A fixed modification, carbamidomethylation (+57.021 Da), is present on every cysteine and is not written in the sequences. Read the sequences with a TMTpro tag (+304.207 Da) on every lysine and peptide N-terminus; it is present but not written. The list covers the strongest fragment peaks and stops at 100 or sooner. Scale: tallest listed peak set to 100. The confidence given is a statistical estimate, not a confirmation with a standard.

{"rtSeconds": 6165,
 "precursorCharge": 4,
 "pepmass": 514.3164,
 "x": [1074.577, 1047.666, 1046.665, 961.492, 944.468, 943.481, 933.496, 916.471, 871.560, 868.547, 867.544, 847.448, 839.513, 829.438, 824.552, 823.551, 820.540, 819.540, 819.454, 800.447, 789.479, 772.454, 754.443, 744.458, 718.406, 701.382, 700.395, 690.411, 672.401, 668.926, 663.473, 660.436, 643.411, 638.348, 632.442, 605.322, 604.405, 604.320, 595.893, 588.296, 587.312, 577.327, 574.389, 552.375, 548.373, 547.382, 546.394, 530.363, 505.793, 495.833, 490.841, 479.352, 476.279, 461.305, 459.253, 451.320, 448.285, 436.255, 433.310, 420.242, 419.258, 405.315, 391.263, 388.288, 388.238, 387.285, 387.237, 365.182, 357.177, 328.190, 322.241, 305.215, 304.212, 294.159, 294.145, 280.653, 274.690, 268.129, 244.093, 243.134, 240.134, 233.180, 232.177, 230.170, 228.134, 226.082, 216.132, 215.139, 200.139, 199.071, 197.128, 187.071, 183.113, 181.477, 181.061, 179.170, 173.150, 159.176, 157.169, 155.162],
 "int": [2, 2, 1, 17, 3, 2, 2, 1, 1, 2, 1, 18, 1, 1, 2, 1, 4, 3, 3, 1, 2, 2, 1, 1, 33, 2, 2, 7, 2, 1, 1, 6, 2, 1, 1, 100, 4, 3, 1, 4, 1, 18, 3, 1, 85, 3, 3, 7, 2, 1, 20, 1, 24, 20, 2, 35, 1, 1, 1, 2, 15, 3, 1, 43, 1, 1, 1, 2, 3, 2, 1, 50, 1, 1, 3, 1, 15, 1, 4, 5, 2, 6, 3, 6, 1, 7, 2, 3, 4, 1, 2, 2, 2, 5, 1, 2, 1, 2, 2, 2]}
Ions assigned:
451.320 → y1 +K
548.373 → y2 +P
274.690 → y2 2+
490.841 → y3 2+ +K
547.382 → y4 2+ +I
604.405 → y5 2+ +N
668.926 → y6 2+ +E
419.258 → b1 +N
476.279 → b2 +G
605.322 → b3 +E
718.406 → b4 +L
847.448 → b5 +E
961.492 → b6 +N
1074.577 → b7 +I
433.310 → y1-H2O
530.363 → y2-H2O
595.893 → y5-NH3 2+
459.253 → b2-NH3
587.312 → b3-H2O
588.296 → b3-NH3
700.395 → b4-H2O
701.382 → b4-NH3
829.438 → b5-H2O
943.481 → b6-H2O
944.468 → b6-NH3
391.263 → a1
448.285 → a2
577.327 → a3
690.411 → a4
819.454 → a5
933.496 → a6
187.071 → internal GE
200.139 → internal NI-CO
215.139 → internal EL-CO
226.082 → internal EN-H2O
228.134 → internal NI
243.134 → internal EL
244.093 → internal EN
357.177 → internal LEN
546.394 → internal IK
660.436 → internal NIK
789.479 → internal ENIK
305.215 → intact tag
Shortlist:
1) NGELENIKPK [99%]
Modifications: only the fixed ones
Formula: C73[13C]21H159N17[15N]6O26
Calculated monoisotopic mass: 2053.2353 Da
Error: +0.6 ppm
Backbone bonds with an ion: 9 of 9
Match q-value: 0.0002

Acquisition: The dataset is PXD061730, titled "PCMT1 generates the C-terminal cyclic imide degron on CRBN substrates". Species in the dataset: Homo sapiens and Mus musculus. Conditions of this sample: run type: fraction series; material: hippocampus; tmt channels: wild type and Crbn knockout mice (4 each); fraction: 10. Protease: trypsin. Fragment spectra were generated by HCD and measured on Orbitrap Eclipse.